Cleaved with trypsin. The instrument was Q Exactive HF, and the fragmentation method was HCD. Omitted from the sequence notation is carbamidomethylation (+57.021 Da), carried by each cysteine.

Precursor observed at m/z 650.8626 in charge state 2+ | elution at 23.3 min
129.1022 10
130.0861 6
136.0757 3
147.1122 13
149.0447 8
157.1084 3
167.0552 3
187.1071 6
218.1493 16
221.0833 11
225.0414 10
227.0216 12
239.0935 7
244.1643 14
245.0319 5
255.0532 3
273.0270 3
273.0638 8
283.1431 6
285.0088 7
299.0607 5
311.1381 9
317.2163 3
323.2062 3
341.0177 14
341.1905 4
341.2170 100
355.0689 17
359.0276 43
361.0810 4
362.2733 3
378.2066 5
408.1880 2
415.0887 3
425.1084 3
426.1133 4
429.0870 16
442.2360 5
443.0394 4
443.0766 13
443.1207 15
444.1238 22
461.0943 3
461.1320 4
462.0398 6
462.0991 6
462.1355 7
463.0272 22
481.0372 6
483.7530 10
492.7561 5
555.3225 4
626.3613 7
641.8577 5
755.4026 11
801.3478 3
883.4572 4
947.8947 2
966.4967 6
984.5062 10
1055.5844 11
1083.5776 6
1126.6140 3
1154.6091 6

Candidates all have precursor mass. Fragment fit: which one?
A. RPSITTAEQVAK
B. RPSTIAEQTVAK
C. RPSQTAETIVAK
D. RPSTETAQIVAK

Chosen: B (RPSTIAEQTVAK).

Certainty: near certain
What each peak is: 218.15 is y2+, 147.11 is y1+, 755.40 is b7+, 1055.58 is a10+, 483.75 is b9-H2O++, 984.51 is b9+, 129.10 is y1-H2O+, 626.36 is b6+, 966.50 is b9-H2O+, 1154.61 is b11+, 130.09 is y1-NH3+, 1083.58 is b10+, 378.21 is b7++, 442.24 is b4+, 492.76 is b9++, 641.86 is precursor-H2O++, 341.19 is b3+, 883.46 is b8+, 555.32 is b5+, 1126.61 is y11-H2O+, 317.22 is y3+